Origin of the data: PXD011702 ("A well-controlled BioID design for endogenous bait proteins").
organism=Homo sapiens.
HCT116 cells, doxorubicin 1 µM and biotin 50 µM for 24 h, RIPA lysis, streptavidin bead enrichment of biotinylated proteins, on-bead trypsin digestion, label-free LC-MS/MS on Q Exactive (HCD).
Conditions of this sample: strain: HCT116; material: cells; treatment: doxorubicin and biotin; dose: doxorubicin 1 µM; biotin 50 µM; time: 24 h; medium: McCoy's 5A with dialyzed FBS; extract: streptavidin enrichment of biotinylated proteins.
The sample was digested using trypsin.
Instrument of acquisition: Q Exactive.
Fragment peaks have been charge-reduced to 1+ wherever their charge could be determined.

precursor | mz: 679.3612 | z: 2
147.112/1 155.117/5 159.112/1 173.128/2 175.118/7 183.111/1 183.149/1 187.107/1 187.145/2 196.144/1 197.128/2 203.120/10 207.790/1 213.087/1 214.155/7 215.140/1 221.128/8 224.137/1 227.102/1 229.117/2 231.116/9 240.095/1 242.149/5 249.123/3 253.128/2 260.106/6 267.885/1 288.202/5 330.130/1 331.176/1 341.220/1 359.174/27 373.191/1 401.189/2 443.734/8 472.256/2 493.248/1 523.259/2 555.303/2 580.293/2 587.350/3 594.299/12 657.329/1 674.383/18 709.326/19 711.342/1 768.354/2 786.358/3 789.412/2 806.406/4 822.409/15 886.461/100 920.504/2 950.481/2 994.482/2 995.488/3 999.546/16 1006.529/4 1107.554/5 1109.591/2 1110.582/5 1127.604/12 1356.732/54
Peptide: VMQLPDSGLEIR - 99%
Mods: none
Calculated mass: 1356.7071 Da
Precursor error: +0.5 ppm
Fragment annotation: 175.118 y1, 288.202 y2, 587.350 y5, 674.383 y6, 789.412 y7, 886.461 y8, 443.734 y8²⁺, 999.546 y9, 1127.604 y10, 231.116 b2, 359.174 b3, 472.256 b4, 1109.591 y10-H2O, 1110.582 y10-NH3, 555.303 y10-H2O²⁺, 203.120 a2, 331.176 a3, 213.087 int. PD, 214.155 int. QL-CO, 242.149 int. QL, 260.106 int. MQ, 373.191 int. MQL